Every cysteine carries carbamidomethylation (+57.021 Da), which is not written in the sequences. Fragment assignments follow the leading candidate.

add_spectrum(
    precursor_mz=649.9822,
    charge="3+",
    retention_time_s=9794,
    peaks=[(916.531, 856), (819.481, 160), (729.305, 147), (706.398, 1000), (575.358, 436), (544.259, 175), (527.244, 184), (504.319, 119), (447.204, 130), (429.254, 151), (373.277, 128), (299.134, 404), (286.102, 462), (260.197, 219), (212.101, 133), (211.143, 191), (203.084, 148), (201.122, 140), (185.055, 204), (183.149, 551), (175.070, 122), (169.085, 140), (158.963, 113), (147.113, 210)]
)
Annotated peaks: 147.113 y1, 175.070 a2, 183.149 int. PL-CO, 185.055 b2-H2O, 201.122 int. SL, 203.084 int. MA, 211.143 int. PL, 212.101 int. PN, 260.197 y2, 286.102 b3-H2O, 299.134 int. PNS, 373.277 y3, 429.254 int. AMLL, 504.319 y4, 527.244 int. PNSLD, 544.259 int. PLMAM, 575.358 y5, 706.398 y6, 819.481 y7, 916.531 y8
Best candidate: DSTPNSLDSDPLMAMLLK
How sure: 90%
Modifications: none | Intensity explained: 92% | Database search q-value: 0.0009 | Taxon: Mus musculus | Precursor neutral mass: 1946.925 Da | Order not fixed by the main ion series: D1-D10

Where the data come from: This sample is of Mus musculus origin. Conditions of this sample: material: whole brain lysate immunoprecipitate; treatment: anti-Gαo IP, GTPγS; dose: 100 µM nucleotide; extract: gel plug in-gel tryptic digest. Enzyme used for proteolysis: trypsin. Source instrument: Q Exactive Plus.